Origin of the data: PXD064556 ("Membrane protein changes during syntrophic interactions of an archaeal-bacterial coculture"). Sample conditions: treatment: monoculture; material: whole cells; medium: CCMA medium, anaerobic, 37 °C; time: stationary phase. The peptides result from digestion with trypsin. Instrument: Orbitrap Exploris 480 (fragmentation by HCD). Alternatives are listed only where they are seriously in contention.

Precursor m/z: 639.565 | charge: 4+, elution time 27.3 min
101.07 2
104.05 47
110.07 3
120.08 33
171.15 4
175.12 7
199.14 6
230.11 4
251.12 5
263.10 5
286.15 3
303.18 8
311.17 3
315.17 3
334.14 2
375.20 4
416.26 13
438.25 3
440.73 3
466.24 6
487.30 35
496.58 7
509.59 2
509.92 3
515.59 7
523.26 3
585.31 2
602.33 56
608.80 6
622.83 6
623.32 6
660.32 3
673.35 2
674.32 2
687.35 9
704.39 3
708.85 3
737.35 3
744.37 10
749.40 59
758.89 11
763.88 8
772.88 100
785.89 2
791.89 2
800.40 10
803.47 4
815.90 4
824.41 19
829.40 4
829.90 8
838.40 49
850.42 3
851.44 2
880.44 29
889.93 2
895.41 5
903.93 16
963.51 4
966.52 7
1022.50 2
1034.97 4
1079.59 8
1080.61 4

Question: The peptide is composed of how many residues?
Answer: It contains 23 residues.

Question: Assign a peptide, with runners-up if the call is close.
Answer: GATVHGHSLRLDENGMMFDALQR
Assignment confidence: 99%

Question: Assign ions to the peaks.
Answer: 101.07 [a2], 104.05 [imm M], 110.07 [imm H], 120.08 [imm F], 175.12 [y1], 230.11 [b3], 263.10 [FD internal], 286.15 [y2-NH3], 303.18 [y2], 311.17 [b4-H2O], 334.14 [FDA internal], 375.20 [y6++], 416.26 [y3], 438.25 [a5], 440.73 [y7++], 466.24 [b5], 487.30 [y4], 496.58 [b14+++], 515.59 [b15+++], 523.26 [b6], 602.33 [y5], 622.83 [b12++], 660.32 [b7], 687.35 [b13++], 744.37 [b14++], 749.40 [y6], 763.88 [b15-H2O++], 772.88 [b15++], 829.40 [b16-H2O++], 829.90 [b16-NH3++], 838.40 [b16++], 880.44 [y7], 895.41 [b17-NH3++], 903.93 [b17++], 1034.97 [b19++]

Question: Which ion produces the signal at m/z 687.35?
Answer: m/z 687.35 represents b13++, namely the first 13 residues (GATVHGHSLRLDE), charge 2+.

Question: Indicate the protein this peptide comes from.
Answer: Methyl-coenzyme M reductase subunit gamma (mcrG, Q6LWZ6, Methanococcus maripaludis), residues 156 to 178.